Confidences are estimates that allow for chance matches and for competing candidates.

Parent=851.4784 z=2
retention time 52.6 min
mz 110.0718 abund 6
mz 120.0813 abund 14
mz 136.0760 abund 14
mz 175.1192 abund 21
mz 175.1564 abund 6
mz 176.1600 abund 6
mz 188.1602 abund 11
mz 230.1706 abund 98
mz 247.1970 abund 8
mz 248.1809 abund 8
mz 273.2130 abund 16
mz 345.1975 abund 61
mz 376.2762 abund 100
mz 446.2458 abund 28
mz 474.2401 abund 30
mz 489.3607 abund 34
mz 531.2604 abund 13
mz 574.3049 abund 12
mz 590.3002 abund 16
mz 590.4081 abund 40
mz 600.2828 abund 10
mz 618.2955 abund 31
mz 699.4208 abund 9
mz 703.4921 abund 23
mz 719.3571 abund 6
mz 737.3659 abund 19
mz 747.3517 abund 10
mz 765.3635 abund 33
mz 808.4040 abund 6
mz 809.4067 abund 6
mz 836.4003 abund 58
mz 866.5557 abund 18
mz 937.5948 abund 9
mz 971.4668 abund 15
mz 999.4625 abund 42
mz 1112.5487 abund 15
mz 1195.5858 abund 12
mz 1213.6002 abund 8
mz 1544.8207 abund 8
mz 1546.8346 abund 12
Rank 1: (tmt)-DEGSFAYLTIK(tmt)
Confidence in the match: confident, 99%
Share of listed intensity explained: 85%
Backbone bonds with an ion: 10 of 10
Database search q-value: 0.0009
Protein: Damage-control phosphatase ARMT1 (Armt1, A6H630)
Position in protein: 12-22
Precursor neutral mass: 1700.942 Da
Fragment annotation: 120.0813 (imm. F), 136.0760 (imm. Y), 230.1706 (tag ion), 345.1975 (b1), 376.2762 (y1), 446.2458 (a2), 474.2401 (b2), 489.3607 (y2), 531.2604 (b3), 590.3002 (a4), 590.4081 (y3), 600.2828 (b4-H2O), 618.2955 (b4), 703.4921 (y4), 737.3659 (a5), 747.3517 (b5-H2O), 765.3635 (b5), 808.4040 (a6), 836.4003 (b6), 866.5557 (y5), 937.5948 (y6), 971.4668 (a7), 999.4625 (b7), 1112.5487 (b8), 1195.5858 (b9-H2O), 1213.6002 (b9)

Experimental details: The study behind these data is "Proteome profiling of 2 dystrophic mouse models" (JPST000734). Organism(s): Mus musculus. Recorded for this sample: strain: C57BL/6 background; material: tibialis anterior muscle; health: mixed: healthy and Duchenne muscular dystrophy models; multiplexed genotypes: wild type, mdx, mdx52 (3 mice each); fraction: IEF fraction 32. The enzyme used for digestion was trypsin. Mass spectrometer: Q Exactive. Fragmentation method: HCD.